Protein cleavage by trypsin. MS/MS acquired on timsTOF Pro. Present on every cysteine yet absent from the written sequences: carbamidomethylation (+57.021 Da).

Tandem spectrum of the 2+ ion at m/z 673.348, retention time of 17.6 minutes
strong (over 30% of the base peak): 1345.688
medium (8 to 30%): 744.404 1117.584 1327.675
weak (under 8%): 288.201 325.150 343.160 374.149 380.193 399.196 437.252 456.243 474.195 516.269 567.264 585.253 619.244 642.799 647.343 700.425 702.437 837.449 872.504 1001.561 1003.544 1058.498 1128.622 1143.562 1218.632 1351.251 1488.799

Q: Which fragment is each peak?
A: y2 +LR 288.201 | y5 +IMD 647.343 | y6 +P 744.404 | y7 +K 872.504 | y8 +M 1003.544 | y9 +N 1117.584 | b3 +EVN 343.160 | b4 +M 474.195 | b9 1058.498 | y4-H2O 516.269 | b3-H2O 325.150 | p 1345.688

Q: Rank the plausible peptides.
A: {"EVNMKPIMDLR": "99%"}